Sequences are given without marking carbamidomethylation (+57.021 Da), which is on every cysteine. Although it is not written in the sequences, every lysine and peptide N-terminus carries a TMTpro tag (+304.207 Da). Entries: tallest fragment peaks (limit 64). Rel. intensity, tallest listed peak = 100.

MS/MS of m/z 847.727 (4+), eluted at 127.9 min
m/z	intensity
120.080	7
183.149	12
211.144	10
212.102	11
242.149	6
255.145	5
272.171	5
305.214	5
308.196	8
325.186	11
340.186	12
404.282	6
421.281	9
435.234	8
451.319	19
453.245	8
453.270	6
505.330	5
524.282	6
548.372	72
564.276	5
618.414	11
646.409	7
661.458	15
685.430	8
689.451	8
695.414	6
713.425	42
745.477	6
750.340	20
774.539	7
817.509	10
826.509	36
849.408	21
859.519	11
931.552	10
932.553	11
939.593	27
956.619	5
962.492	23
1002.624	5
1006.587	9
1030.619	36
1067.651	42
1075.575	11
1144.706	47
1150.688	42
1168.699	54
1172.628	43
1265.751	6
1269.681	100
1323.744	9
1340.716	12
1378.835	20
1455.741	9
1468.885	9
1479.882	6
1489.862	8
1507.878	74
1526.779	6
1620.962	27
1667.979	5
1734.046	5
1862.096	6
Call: ALSHILQTPIEILQADAPPIIVGEEYPR
Conf.: near certain, 99%
Modifications: only the fixed ones
Monoisotopic mass: 3386.8774 Da
Explained intensity: 75%
Cleavages seen: 22 of 27
Order not shown by the fragments: A1-H4, G23-E24, P27-R28
Explained peaks:
- y11+, 1269.68
- b11+, 1507.88
- a3+, 548.37
- b8+, 1168.70
- y10+, 1172.63
- b7+, 1067.65
- b8-H2O+, 1150.69
- b4+, 713.43
- b5+, 826.51
- b12+, 1620.96
- b6+, 939.59
- y8+, 962.49
- y7+, 849.41
- y6+, 750.34
- b10+, 1378.84
- y12+, 1340.72
- PI-CO internal, 183.15
- PIE internal, 340.19
- y9+, 1075.58
- PI internal, 211.14
- b14++, 931.55
- PPII internal, 421.28
- y13+, 1455.74
- a4+, 685.43
- y3+, 435.23
- b11-H2O+, 1489.86
- PPI internal, 308.20
- PIEI internal, 453.27
- LQ internal, 242.15
- y14+, 1526.78
- a11+, 1479.88
- b14+, 1862.10
- b4-H2O+, 695.41
- b9+, 1265.75
- y4+, 564.28
- y2+, 272.17
- tag ion, 305.21
- b13+, 1734.05
- y2-NH3+, 255.15
Probable second peptide in the scan: VTIAQGGVLPNIQAVLLPK (3+), giving y1+ 451.32, b2+ 505.33, b3+ 618.41, y3+ 661.46, b4+ 689.45, y4+ 774.54, b5+ 817.51, b8+ 1030.62

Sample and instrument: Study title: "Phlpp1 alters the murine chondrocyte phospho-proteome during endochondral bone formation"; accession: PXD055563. The sample derives from Mus musculus. The sample: material: chondrocytes; extract: total protein (unenriched); fraction: 01. Protease: trypsin. Instrument: Orbitrap Fusion Lumos.